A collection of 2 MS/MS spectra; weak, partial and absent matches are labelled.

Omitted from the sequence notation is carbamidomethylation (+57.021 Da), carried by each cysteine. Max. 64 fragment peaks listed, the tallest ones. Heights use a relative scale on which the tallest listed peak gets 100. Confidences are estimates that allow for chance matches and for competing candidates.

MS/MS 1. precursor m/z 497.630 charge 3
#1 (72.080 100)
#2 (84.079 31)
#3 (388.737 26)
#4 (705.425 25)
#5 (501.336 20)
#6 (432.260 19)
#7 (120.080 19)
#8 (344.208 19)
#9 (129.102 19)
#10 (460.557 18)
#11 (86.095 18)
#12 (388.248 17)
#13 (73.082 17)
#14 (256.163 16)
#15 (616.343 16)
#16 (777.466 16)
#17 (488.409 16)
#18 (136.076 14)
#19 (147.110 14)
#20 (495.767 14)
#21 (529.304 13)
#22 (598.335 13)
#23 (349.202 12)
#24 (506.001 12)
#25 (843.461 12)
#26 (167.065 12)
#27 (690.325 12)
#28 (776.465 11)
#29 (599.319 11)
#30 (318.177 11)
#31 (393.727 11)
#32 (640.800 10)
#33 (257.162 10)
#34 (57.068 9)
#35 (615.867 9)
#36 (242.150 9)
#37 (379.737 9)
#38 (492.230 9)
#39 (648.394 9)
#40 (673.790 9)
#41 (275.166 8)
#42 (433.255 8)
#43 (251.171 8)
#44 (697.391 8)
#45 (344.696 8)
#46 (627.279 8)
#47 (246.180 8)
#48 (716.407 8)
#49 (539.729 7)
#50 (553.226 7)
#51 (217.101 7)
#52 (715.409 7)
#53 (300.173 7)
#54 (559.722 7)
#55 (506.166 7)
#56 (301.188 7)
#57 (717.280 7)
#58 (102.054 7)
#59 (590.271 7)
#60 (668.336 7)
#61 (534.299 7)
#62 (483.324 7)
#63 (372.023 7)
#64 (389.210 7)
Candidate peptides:
* [+43.0058]-FLKPSVAGFLLQK, weak
* FLK[+43.0058]PSVAGFLLQK, very weak
Measured neutral mass: 1489.868 Da
Fragment annotation for the first candidate: {"y1": 147.110, "y2": 275.166, "y3": 388.248, "y4": 501.336, "y4^2": 251.171, "y5": 648.394, "y6": 705.425, "y7": 776.465, "y7^2": 388.737, "b3": 432.260, "b4": 529.304, "b5": 616.343, "b6": 715.409, "b7^2": 393.727, "b8": 843.461, "b9^2": 495.767, "y1-H2O": 129.102, "y4-H2O": 483.324, "y6-NH3^2": 344.696, "b5-H2O": 598.335, "b5-NH3": 599.319, "b6-H2O": 697.391, "b6-H2O^2": 349.202, "int. LQ": 242.150, "int. GFL": 318.177, "V immonium": 72.080, "K-NH3 immonium": 84.079, "L/I immonium": 86.095, "F immonium": 120.080, "V immonium+i": 73.082}

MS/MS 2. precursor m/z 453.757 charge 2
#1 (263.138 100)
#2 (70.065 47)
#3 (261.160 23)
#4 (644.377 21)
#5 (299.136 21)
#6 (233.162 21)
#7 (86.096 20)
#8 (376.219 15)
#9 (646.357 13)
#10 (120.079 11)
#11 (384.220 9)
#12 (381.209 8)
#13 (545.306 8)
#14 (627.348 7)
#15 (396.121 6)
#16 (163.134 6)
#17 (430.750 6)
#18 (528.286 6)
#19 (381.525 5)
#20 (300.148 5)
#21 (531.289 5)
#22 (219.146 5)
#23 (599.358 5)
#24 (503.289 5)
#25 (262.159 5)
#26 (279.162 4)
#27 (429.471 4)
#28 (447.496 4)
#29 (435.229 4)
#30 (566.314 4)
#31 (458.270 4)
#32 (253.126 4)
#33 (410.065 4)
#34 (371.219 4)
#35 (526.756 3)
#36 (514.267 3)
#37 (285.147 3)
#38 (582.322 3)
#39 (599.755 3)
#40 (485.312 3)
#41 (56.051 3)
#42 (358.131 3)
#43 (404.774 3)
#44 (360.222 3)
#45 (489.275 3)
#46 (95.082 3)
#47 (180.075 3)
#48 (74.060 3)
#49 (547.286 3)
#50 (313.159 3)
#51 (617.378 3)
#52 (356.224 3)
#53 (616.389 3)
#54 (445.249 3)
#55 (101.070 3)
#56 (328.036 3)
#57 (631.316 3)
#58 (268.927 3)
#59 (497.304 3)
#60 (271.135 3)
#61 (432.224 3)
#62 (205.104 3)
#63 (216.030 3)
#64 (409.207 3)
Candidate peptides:
* LFVGNLPF, moderate
Measured neutral mass: 905.499 Da
Fragment annotation: {"y2": 263.138, "y3": 376.219, "y5": 547.286, "y6": 646.357, "b2": 261.160, "b3": 360.222, "b5": 531.289, "b6": 644.377, "b5-NH3": 514.267, "b6-NH3": 627.348, "a2": 233.162, "precursor-NH3^2": 445.249, "int. VGNL": 384.220, "P immonium": 70.065, "L/I immonium": 86.096, "F immonium": 120.079}

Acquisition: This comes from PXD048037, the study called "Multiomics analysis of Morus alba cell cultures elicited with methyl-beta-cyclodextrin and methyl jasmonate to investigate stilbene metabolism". The sample derives from Morus alba. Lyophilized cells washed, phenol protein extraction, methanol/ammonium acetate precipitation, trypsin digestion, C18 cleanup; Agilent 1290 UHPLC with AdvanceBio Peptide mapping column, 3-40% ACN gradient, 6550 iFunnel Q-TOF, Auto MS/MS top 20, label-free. Sample details: material: suspension culture cells; extract: total protein, phenol extraction, tryptic digest. Proteins were proteolysed with trypsin. Note that the data were acquired on 6550 iFunnel Q-TOF LC/MS with CID fragmentation.